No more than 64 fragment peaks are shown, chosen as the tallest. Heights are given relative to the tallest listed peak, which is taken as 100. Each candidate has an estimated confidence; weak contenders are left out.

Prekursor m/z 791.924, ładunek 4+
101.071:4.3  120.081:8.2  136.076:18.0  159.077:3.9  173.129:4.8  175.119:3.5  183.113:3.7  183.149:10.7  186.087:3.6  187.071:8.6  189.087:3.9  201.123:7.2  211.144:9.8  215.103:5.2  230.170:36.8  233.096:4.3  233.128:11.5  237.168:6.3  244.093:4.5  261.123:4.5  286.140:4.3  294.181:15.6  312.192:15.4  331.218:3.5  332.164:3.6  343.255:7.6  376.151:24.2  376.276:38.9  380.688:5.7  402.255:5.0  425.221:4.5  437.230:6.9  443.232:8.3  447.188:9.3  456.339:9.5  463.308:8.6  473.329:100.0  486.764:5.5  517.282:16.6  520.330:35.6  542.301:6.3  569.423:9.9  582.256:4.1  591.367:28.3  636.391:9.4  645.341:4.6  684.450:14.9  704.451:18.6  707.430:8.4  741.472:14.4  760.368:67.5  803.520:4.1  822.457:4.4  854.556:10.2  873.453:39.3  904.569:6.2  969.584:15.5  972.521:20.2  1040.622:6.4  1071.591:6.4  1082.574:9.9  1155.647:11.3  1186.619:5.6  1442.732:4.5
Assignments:
| m/z | ion |
|---|---|
| 101.071 | imm Q |
| 136.076 | imm Y |
| 159.077 | AD-CO internal |
| 183.149 | PL-CO internal |
| 186.087 | GQ internal |
| 187.071 | AD internal |
| 211.144 | PL internal |
| 215.103 | VD internal |
| 230.170 | tag ion |
| 233.096 | TM internal |
| 233.128 | PY-CO internal |
| 237.168 | y2^2 |
| 244.093 | DQ internal |
| 261.123 | PY internal |
| 286.140 | VDA internal |
| 294.181 | PLT-H2O internal |
| 312.192 | PLT internal |
| 331.218 | b1 |
| 332.164 | TMV internal |
| 376.151 | PYD internal |
| 376.276 | y1 |
| 402.255 | b2 |
| 443.232 | PLTM internal |
| 447.188 | PYDA internal |
| 473.329 | y2 |
| 517.282 | b3 |
| 542.301 | PLTMV internal |
| 636.391 | y3 |
| 645.341 | b4 |
| 707.430 | y4 |
| 760.368 | b5 |
| 822.457 | y5 |
| 873.453 | b6 |
| 972.521 | b7 |
| 1071.591 | b8 |
| 1082.574 | y7 |
| 1186.619 | b9 |
| 1442.732 | b12 |
Possible identities:
- [TMT6plex]-TADQDLVVDAGQPLTMVVPYDAYPK[TMT6plex]: secure, 99%
Intensity explained: 69%
Bond coverage: 16 of 24
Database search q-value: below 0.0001
Measured neutral mass: 3163.667 Da

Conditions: This one is from Mus musculus. Sample conditions: material: skeletal muscle. Digestion of the proteins employed trypsin. Spectra from Q Exactive HF.